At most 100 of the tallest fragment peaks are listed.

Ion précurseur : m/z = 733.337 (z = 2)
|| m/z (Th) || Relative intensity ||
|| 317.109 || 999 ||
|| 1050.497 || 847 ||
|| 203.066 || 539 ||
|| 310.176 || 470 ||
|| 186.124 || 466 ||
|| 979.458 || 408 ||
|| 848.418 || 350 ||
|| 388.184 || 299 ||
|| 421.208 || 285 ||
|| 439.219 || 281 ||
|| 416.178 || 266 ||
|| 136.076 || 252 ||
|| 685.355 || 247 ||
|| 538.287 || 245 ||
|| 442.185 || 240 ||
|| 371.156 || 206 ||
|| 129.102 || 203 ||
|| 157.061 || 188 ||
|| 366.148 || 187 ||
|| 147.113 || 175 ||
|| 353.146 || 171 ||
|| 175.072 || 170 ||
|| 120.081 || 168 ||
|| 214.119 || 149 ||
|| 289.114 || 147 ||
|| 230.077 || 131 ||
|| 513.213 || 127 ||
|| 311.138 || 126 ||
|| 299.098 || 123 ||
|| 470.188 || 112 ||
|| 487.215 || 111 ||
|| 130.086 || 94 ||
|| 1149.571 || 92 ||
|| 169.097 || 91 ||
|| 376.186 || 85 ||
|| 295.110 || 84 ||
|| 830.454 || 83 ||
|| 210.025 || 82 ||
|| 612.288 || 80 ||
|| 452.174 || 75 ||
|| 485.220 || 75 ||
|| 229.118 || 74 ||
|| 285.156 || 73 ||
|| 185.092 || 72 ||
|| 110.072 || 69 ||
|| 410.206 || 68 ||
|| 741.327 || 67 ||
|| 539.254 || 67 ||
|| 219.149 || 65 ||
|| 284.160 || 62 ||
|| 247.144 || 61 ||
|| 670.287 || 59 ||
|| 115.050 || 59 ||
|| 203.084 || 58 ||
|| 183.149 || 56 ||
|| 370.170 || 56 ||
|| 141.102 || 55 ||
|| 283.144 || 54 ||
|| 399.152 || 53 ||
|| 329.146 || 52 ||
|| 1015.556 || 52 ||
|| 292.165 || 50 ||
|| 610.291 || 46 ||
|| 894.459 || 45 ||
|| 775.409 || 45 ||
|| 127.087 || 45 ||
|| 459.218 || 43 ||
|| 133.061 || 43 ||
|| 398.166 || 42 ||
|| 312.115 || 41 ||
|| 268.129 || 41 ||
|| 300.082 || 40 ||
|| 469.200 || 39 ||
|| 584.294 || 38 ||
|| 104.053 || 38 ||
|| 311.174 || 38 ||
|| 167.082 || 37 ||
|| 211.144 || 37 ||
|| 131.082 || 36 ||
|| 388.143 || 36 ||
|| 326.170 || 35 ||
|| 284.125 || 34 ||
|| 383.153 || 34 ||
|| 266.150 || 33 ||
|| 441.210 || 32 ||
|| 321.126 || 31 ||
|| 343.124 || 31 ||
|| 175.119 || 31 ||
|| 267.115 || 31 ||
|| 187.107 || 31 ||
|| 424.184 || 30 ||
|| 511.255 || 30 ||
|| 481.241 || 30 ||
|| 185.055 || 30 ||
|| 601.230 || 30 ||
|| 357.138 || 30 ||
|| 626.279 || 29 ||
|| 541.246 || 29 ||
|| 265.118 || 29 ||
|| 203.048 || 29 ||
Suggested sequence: SDNVAMYFVEYK
Assignment confidence: 99%
Could also be: n/a
PTMs: none; Elemental formula: C67H96N14O21S; Calculated monoisotopic mass: 1464.6595 Da; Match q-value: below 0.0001; From protein: 50s ribosomal protein L17, putative (LtaPh_1601600, A0A640KIQ7); Protein positions: 236-247; Organism: Leishmania tarentolae; Residues whose order the peaks leave open: S1-D2
Interpreted peaks: b3 at 317.109, y8 at 1050.497, b2 at 203.066, y2 at 310.176, internal NV-28 at 186.124, y7 at 979.458, y6 at 848.418, a4 at 388.184, y3-18 at 421.208, y3 at 439.219, b4 at 416.178, immonium Y at 136.076, y5 at 685.355, y4 at 538.287, y1-18 at 129.102, internal AMY at 366.148, y1 at 147.113, a2 at 175.072, immonium F at 120.081, internal NV at 214.119, a3 at 289.114, internal DN at 230.077, internal AMYF at 513.213, internal YF at 311.138, b3-18 at 299.098, b5-17 at 470.188, b5 at 487.215, y1-17 at 130.086, y9 at 1149.571, internal FVE at 376.186, internal MY at 295.110, internal VE at 229.118, internal NVA at 285.156, internal YFV at 410.206, internal YFVE at 539.254, internal FV-28 at 219.149, internal FV at 247.144, internal AM at 203.084, internal YF-28 at 283.144, b4-17 at 399.152, internal DNV at 329.146, y2-18 at 292.165, a5 at 459.218, b4-18 at 398.166, b3-17 at 300.082, b5-18 at 469.200, immonium M at 104.053, internal MY-28 at 267.115, b2-18 at 185.055, b6-17 at 601.230, internal MYFV at 541.246

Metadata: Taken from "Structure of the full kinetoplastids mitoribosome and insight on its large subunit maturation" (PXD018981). Species in the dataset: Leishmania tarentolae and Trypanosoma cruzi cruzi. The digestion used trypsin. MS instrument: Q Exactive.